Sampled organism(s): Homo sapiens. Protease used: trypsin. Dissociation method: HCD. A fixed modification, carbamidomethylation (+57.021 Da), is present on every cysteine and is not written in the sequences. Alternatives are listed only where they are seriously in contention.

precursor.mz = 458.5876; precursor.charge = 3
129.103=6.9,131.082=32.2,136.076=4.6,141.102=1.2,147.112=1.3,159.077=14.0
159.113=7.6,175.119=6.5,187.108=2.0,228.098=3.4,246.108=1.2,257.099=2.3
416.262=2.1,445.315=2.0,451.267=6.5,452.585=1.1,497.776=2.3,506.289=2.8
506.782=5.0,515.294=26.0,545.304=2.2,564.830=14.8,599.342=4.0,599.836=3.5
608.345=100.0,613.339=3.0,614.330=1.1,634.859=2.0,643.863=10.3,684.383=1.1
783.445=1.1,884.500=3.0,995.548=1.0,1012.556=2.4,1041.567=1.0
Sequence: SASVQTVREIQR [99%]
Mods: none | Elemental formula: C56H100N20O20 | Calculated monoisotopic mass: 1372.7423 Da | Precursor error: -0.9 ppm | Backbone bonds with an ion: 8 of 11 | From protein: Rho GTPase-activating protein 8 (ARHGAP8, P85298) | Species: Homo sapiens | Order not fixed by the main ion series: T6-R8, I10-Q11
Peak labels:
129.103=6.9 (unassigned),131.082=32.2 (a2),136.076=4.6 (unassigned),141.102=1.2 (unassigned),147.112=1.3 (unassigned),159.077=14.0 (b2)
159.113=7.6 (int SV-CO),175.119=6.5 (y1),187.108=2.0 (int SV),228.098=3.4 (b3-H2O),246.108=1.2 (b3),257.099=2.3 (unassigned)
416.262=2.1 (y3),445.315=2.0 (unassigned),451.267=6.5 (y7^2),452.585=1.1 (parent-H2O^3),497.776=2.3 (unassigned),506.289=2.8 (y8-H2O^2)
506.782=5.0 (y8-NH3^2),515.294=26.0 (y8^2),545.304=2.2 (y4),564.830=14.8 (y9^2),599.342=4.0 (y10-H2O^2),599.836=3.5 (y10-NH3^2)
608.345=100.0 (y10^2),613.339=3.0 (unassigned),614.330=1.1 (unassigned),634.859=2.0 (y11-H2O^2),643.863=10.3 (y11^2),684.383=1.1 (y5-NH3)
783.445=1.1 (y6-NH3),884.500=3.0 (y7-NH3),995.548=1.0 (unassigned),1012.556=2.4 (y8-NH3),1041.567=1.0 (unassigned)